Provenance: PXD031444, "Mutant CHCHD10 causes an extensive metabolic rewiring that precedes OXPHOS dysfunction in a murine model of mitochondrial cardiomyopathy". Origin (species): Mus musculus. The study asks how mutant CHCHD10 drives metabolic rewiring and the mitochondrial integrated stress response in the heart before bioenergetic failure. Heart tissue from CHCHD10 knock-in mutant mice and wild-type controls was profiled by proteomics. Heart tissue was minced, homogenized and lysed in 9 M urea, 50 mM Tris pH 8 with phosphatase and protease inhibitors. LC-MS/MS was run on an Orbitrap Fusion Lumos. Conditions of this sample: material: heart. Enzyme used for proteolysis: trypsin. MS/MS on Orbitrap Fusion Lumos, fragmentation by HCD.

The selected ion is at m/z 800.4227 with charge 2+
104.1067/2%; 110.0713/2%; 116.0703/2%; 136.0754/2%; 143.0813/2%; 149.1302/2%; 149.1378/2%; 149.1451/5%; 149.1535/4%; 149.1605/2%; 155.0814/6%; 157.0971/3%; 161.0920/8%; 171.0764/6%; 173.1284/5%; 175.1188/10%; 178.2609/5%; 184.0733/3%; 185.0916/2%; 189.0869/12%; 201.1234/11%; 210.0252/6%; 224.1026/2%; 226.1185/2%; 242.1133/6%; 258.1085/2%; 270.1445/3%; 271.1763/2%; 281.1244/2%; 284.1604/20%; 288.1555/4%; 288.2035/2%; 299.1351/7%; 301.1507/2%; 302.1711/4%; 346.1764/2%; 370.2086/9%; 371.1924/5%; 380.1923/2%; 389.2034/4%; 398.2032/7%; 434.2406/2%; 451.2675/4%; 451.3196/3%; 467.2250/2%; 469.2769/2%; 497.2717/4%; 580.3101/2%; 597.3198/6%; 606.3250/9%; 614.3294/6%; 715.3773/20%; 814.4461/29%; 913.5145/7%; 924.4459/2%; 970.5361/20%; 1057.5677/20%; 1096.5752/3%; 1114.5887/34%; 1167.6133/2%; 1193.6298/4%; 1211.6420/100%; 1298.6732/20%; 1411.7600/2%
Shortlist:
1) TSLSPGSGVVTYYLR - secure
Modified residues: none
Theoretical neutral mass: 1598.8304 Da
Precursor mass error: +0.3 ppm
Intensity explained: 86%
Backbone bonds with an ion: 13 of 14
Source protein: Cytoplasmic aconitate hydratase (Aco1, P28271)
Location: 469-483
Taxon: Mus musculus
Observed mass: 1598.831 Da
Stretches of unproven order: T1-S2
Fragment annotation:
mz,ion
1211.64,y(11)
1114.59,y(10)
814.45,y(6)
970.54,y(8)
1298.67,y(12)
715.38,y(5)
1057.57,y(9)
284.16,b(3)-H2O
189.09,b(2)
201.12,int. SL
175.12,y(1)
606.33,y(11)(2+)
161.09,a(2)
398.20,int. PGSGV
913.51,y(7)
299.14,int. PGSG
155.08,int. PG
242.11,int. SPG
597.32,y(11)-H2O(2+)
614.33,y(4)
171.08,b(2)-H2O
173.13,int. SL-CO
371.19,b(4)-H2O
451.27,y(3)
288.16,int. SLS
1193.63,y(11)-H2O
302.17,b(3)
389.20,b(4)
497.27,int. PGSGVV
270.14,int. SLS-H2O
157.10,int. GV
1096.58,y(10)-H2O
1411.76,y(13)
271.18,y(2)-NH3
185.09,int. SP
288.20,y(2)
136.08,imm Y
434.24,y(3)-NH3
224.10,int. SPG-H2O
301.15,int. GSGV